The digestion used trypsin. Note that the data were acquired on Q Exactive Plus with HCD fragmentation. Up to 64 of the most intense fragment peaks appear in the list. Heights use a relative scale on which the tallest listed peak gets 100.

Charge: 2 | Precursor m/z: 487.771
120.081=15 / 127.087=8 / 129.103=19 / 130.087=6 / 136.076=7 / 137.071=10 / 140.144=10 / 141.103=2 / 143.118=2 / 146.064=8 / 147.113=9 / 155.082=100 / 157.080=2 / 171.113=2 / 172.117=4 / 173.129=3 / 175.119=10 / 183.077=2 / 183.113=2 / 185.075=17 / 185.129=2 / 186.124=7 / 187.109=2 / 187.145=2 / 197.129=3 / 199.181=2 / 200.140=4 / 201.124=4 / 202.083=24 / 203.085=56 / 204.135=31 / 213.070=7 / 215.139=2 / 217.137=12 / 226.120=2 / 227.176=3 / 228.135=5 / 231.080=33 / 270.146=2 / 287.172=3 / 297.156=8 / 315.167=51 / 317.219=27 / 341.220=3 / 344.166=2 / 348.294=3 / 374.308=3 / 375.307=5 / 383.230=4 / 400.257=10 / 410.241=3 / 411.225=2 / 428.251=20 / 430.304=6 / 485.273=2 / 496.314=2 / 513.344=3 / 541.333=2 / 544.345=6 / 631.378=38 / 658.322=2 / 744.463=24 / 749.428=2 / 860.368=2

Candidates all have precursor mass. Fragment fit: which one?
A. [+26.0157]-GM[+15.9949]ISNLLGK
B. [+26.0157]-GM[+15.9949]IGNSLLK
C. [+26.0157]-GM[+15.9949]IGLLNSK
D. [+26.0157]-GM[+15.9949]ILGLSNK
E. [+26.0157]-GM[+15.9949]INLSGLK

[+26.0157]-GM[+15.9949]ISNLLGK, choice A. Matched b and y fragment ions: 10 for A, 5 for B, 5 for C, 5 for D and 7 for E.

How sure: 0.90
What each peak is:
y1-H2O	129.10
y1-NH3	130.09
y1	147.11
y2-H2O	186.12
y2-NH3	187.11
a2	203.09
y2	204.14
b2-H2O	213.07
b2	231.08
int. ISN-H2O	297.16
int. ISN	315.17
y3	317.22
int. NLL	341.22
b3	344.17
int. ISNL	428.25
y4	430.30
y5	544.35
y6	631.38
b6	658.32
y7	744.46